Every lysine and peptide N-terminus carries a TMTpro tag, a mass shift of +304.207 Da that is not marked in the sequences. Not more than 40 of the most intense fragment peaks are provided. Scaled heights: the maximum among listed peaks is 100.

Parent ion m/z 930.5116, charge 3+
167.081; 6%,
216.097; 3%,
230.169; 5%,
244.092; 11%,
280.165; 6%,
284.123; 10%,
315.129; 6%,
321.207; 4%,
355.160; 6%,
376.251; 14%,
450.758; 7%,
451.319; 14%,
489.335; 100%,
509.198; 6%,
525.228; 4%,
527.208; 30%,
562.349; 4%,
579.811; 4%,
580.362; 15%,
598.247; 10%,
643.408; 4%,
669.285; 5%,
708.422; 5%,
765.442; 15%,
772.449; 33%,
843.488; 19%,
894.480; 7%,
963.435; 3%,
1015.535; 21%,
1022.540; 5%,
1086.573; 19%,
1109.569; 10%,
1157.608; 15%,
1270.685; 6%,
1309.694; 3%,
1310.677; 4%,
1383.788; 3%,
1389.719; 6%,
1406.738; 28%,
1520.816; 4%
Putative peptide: AIPGEAGDAAILPSLSQEGQEK (prob. 0.99)
Formula: C109[13C]14H203N27[15N]4O41 | Explained intensity: 86% | Source protein: Regulator of microtubule dynamics protein 3 (Rmdn3, Q3UJU9) | Precursor neutral mass: 2788.513 Da
Fragment annotation: b2 = 489.34, b5 = 772.45, int(PGEAGD) = 527.21, y10 = 1406.74, b8 = 1015.54, b6 = 843.49, b9 = 1086.57, y2 = 580.36, y4 = 765.44, b10 = 1157.61, y1 = 451.32, b1 = 376.25, int(AGD) = 244.09, y7 = 1109.57, int(PGE) = 284.12, y5 = 894.48, y10-NH3 = 1389.72, b11 = 1270.69, int(QEG) = 315.13, int(PGEA) = 355.16, y6 = 1022.54, y3 = 708.42, b4 = 643.41, y2-H2O = 562.35, y9 = 1309.69, int(SQ) = 216.10, b12 = 1383.79

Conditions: Sample origin: Mus musculus. Recorded for this sample: strain: C57BL/6J; genotype: wild type; mixed in run: ages 6, 15, 24 and 30 months. The proteins underwent trypsin digestion. Run on Orbitrap Fusion Lumos.